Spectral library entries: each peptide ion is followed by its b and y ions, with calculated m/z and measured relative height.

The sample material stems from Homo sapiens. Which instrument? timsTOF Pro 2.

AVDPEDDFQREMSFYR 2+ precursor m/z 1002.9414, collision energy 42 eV
485.251,52 = y3;
572.283,100 = y4;
703.323,83 = y5;
1263.594,27 = y9;
1302.560,52 = b11

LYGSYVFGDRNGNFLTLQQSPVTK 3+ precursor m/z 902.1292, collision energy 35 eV
421.208,68 = b4;
683.340,19 = b6;
787.431,15 = y7;
795.870,69 = b14++;
900.515,100 = y8;
902.936,19 = b16++;
937.990,53 = y17++;
1001.563,71 = y9;
1011.524,71 = y18++;
1061.058,46 = y19++;
1186.106,40 = y21++;
1214.616,59 = y22++;
1261.715,15 = y11;
1296.148,50 = y23++

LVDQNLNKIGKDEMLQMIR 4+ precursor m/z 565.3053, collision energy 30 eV
288.203,77 = y2;
547.302,11 = y4;
570.288,11 = b5;
660.386,100 = y5;
667.352,33 = y11++;
791.427,25 = y6;
920.469,24 = y7;
920.485,30 = b16++;
1038.594,33 = b9;
1163.591,12 = y9;
1220.613,71 = y10;
1333.697,26 = y11

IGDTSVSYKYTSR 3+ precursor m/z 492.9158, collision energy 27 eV
286.140,19 = b3;
363.199,10 = y3;
387.187,14 = b4;
409.214,10 = y6++;
452.730,28 = y7++;
502.264,47 = y8++;
526.262,41 = y4;
545.780,20 = y9++;
596.304,20 = y10++;
653.817,5 = y11++;
654.357,11 = y5;
682.328,100 = y12++;
817.420,30 = y6;
904.452,39 = y7;
1003.521,31 = y8;
1090.553,12 = y9;
1191.600,9 = y10

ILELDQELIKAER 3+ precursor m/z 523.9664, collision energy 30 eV
304.162,29 = y2;
356.218,91 = b3;
375.199,59 = y3;
429.756,32 = y7++;
493.785,58 = y8++;
503.294,39 = y4;
551.299,23 = y9++;
607.841,100 = y10++;
616.378,21 = y5;
672.362,87 = y11++;
729.462,42 = y6;
858.504,28 = y7;
986.563,57 = y8;
1101.590,14 = y9;
1214.674,10 = y10

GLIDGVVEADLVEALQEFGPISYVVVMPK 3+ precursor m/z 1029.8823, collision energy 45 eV
244.166,77 = y2;
375.206,37 = y3;
399.224,37 = b4;
456.245,47 = b5;
474.274,24 = y4;
555.314,62 = b6;
566.825,100 = y10++;
573.343,66 = y5;
654.382,78 = b7;
668.870,36 = y12++;
672.411,61 = y6;
783.425,43 = b8;
835.475,13 = y7;
854.462,25 = b9;
922.507,43 = y8;
969.489,25 = b10;
1035.591,13 = y9;
1082.573,26 = b11;
1132.643,67 = y10;
1181.641,29 = b12;
1189.665,56 = y11;
1310.684,13 = b13;
1336.733,60 = y12;
1381.721,15 = b14;
1465.776,14 = y13;
1593.834,11 = y14